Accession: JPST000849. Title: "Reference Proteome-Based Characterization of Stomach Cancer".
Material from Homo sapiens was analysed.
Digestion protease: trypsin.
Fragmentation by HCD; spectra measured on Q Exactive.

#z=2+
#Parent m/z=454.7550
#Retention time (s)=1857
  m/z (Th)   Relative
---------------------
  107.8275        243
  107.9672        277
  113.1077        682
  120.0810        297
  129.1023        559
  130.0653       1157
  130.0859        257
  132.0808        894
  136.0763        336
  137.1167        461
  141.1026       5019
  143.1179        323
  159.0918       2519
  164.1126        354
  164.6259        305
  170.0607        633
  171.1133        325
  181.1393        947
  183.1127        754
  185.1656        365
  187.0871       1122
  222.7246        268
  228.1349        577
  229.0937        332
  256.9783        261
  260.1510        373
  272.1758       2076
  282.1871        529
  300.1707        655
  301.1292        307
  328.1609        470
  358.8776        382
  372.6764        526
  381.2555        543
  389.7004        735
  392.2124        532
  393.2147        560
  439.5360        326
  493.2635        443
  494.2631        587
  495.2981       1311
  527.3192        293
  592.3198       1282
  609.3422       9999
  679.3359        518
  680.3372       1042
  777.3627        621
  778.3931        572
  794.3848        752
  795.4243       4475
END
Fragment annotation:
y1 +R(+6): 181.1393
y2 +T: 282.1871
y3 +V: 381.2555
y4 +N: 495.2981
y5 +N: 609.3422
y6 +W: 795.4243
b2 +IW: 300.1707
y1-NH3: 164.1126
y5-NH3: 592.3198
y6-NH3: 778.3931
y6-NH3++: 389.7004
a2: 272.1758
int(NN): 229.0937
int(WN): 301.1292
int(NNV): 328.1609
imm(W): 159.0918
Best match: IWNNVTR(+6) - 99%
Modified residues: a heavy SILAC label on R7; Elemental formula: C34[13C]6H63N13O11; Backbone bonds with an ion: 6 of 6; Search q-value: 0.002; Protein: Valine--tRNA ligase (VARS1, P26640); Location: 183-189; Species: Homo sapiens; Observed mass: 907.495 Da; Residues the ladder does not order: none